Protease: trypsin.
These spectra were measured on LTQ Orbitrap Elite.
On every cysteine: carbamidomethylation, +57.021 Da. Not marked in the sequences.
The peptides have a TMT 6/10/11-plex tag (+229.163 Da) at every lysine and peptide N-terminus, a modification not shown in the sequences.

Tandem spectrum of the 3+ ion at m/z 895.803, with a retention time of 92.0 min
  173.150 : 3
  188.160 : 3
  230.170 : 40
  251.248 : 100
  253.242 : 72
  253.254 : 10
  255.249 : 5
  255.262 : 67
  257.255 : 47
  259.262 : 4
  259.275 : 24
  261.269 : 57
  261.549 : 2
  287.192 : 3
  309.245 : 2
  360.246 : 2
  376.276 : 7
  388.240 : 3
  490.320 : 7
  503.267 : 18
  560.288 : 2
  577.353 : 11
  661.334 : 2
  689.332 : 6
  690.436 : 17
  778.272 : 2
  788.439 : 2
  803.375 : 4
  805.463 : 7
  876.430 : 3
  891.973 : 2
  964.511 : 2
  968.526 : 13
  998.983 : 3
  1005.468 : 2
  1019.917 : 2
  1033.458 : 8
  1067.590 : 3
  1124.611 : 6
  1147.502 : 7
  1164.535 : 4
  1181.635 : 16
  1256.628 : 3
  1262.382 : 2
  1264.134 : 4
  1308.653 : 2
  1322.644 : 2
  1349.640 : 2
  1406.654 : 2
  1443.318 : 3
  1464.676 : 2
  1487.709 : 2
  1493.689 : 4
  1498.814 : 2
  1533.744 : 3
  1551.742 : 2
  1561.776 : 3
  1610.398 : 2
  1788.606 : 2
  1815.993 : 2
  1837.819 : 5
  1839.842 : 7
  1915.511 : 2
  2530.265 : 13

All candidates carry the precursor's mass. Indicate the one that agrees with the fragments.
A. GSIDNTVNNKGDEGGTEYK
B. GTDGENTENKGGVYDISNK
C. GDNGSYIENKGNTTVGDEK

Option B. Matched ions (b and y): 2 for A, 18 for B and 2 for C.

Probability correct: 99%
Interpreted peaks: 230.170 tag ion, 287.192 b1, 360.246 a2, 376.276 y1, 388.240 b2, 490.320 y2, 503.267 b3, 560.288 b4, 577.353 y3, 661.334 a5, 689.332 b5, 690.436 y4, 788.439 y5-NH3, 803.375 b6, 805.463 y5, 968.526 y6, 1005.468 a8, 1033.458 b8, 1067.590 y7, 1124.611 y8, 1147.502 b9, 1181.635 y9, 1561.776 b11